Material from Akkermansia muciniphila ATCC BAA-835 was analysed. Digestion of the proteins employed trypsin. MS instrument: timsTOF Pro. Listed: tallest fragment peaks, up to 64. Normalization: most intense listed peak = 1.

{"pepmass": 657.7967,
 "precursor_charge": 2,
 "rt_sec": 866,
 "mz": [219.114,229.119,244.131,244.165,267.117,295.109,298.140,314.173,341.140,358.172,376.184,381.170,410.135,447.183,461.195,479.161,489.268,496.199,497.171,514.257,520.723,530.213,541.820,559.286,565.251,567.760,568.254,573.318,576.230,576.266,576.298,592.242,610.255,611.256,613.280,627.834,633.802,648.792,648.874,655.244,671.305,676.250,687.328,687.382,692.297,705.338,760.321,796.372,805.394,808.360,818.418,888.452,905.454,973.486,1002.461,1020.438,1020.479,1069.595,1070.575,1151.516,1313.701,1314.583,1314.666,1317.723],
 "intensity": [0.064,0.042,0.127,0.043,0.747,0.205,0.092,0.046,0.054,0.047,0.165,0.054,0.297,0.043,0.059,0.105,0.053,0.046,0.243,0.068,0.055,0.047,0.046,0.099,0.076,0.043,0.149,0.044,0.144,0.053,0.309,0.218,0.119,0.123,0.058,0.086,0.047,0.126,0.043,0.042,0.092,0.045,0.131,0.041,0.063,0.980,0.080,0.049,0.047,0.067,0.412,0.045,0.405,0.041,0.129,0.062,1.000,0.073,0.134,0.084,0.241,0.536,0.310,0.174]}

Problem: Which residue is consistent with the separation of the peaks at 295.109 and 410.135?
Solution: The gap comes to 115.026. The residue that fits is aspartate (D), residue mass 115.027.

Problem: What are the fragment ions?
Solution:
int LD: 229.119
y2-NH3+: 244.131
a2+: 267.117
b2+: 295.109
y3-H2O+: 358.172
y3+: 376.184
b3+: 410.135
b4-H2O+: 479.161
y4+: 489.268
b4+: 497.171
y10-NH3++: 567.760
y10++: 576.266
y5+: 576.298
b5-H2O+: 592.242
b5+: 610.255
precursor-H2O++: 648.792
y6-H2O+: 687.328
y6+: 705.338
y7+: 818.418
y8+: 905.454
y9-H2O+: 1002.461
y9+: 1020.479
y10+: 1151.516
precursor+: 1314.583

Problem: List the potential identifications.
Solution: {"YMDSIESLDNK": "99%"}

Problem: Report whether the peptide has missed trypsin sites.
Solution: None.

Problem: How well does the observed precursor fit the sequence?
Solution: The computed m/z is 657.7977; the error is therefore -1.6 ppm.